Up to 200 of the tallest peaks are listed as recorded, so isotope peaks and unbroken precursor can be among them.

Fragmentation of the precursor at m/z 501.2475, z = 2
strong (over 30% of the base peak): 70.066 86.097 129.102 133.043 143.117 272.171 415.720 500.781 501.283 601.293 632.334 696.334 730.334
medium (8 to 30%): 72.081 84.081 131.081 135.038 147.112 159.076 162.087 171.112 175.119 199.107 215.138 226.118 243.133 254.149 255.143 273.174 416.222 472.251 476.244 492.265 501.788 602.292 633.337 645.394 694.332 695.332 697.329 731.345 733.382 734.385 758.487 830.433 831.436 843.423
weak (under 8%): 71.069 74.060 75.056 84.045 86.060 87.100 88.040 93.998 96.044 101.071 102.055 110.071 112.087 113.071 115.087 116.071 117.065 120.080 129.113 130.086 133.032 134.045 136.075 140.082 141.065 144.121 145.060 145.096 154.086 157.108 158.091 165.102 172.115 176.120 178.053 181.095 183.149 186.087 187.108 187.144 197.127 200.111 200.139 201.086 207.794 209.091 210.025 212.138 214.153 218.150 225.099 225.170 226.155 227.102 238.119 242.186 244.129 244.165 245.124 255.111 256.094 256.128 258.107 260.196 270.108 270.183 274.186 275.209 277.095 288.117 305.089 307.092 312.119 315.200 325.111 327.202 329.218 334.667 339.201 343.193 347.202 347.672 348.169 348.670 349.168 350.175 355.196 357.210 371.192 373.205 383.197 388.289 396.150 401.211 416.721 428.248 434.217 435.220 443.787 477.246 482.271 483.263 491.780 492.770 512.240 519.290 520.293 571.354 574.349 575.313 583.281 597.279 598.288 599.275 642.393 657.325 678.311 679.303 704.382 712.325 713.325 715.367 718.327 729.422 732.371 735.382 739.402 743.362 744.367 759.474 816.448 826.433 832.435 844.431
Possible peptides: {"GTLEEAEPR": "99%"}
Modifications: none; Precursor mass error: -2.1 ppm; Share of listed intensity explained: 31%; Backbone bonds with an ion: 6 of 8; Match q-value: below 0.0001; Protein: Glycosyl hydrolase (RAM_15145, A0A9R0NVP6); Location: 42-50; Species: Amycolatopsis mediterranei; Observed mass: 1000.480 Da
Explained peaks:
- 70.066: imm P
- 71.069: imm P M+1
- 74.060: imm T
- 84.045: imm E-H2O
- 86.097: imm L/I
- 87.100: imm L/I M+1
- 102.055: imm E
- 112.087: imm R-NH3
- 129.113: imm R
- 131.081: a2
- 141.065: b2-H2O
- 157.108: y1-H2O
- 158.091: y1-NH3
- 159.076: b2
- 175.119: y1
- 176.120: y1 M+1
- 244.165: a3
- 254.149: b3-H2O
- 255.143: y2-NH3
- 272.171: y2
- 273.174: y2 M+1
- 383.197: b4-H2O
- 401.211: b4
- 472.251: y4
- 512.240: b5-H2O
- 583.281: b6-H2O
- 601.293: b6
- 602.292: b6 M+1
- 712.325: b7-H2O
- 713.325: b7-H2O M+1
- 730.334: b7
- 843.423: y7
- 844.431: y7 M+1
Likely co-fragmented peptide: AVPTGVEATR [z=2] - b2 171.112, y3 347.202, y4 476.244, y5 575.313, y6 632.334, y7 733.382, b9 826.433, y8 830.433

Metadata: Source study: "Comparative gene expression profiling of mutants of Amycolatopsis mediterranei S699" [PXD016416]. Species of origin: Amycolatopsis mediterranei S699. Recorded for this sample: material: cells. Digested with trypsin. Run on Q Exactive.